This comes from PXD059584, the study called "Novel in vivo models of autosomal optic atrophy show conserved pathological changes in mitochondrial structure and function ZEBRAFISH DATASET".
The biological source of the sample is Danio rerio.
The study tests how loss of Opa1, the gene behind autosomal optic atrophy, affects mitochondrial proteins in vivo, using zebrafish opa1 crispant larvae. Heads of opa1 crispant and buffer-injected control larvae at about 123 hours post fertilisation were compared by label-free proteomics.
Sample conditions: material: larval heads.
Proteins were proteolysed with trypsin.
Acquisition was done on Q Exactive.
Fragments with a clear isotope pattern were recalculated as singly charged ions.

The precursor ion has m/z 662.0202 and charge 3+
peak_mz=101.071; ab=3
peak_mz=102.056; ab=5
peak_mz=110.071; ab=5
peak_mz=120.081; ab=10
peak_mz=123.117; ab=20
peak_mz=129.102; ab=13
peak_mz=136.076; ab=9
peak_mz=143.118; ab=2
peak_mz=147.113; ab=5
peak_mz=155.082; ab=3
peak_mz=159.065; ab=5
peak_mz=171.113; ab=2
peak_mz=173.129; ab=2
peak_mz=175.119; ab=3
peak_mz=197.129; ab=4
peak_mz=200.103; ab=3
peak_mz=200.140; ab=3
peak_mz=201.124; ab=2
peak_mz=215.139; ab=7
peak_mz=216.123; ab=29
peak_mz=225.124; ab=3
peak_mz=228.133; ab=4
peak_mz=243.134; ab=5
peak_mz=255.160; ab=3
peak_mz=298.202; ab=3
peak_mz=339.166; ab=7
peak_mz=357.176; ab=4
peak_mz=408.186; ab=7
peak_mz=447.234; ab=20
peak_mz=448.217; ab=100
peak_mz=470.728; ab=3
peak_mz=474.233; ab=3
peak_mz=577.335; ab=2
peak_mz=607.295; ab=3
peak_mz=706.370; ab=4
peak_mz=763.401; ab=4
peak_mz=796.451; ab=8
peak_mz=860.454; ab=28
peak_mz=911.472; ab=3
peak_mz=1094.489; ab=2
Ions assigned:
ion	m/z
y1 +K	147.11
y5	577.34
y6 +E	706.37
y7 +G	763.40
y8 +P	860.45
b2 +EL	243.13
b3 +N	357.18
b8	911.47
y1-H2O	129.10
y8-CH4SO	796.45
b2-H2O	225.12
b3-H2O	339.17
a1	102.06
a2	215.14
Q immonium	101.07
Rank 1: ELNLAQLEVNPGEGIM[+15.9949]LK (confidence 0.90)
Calculated monoisotopic mass: 1983.0347 Da
Share of listed intensity explained: 29%
Bonds covered: 8 of 17
Organism: Danio rerio
Precursor neutral mass: 1983.039 Da
Stretches of unproven order: E1-L2, L4-E8, V9-N10, G14-L17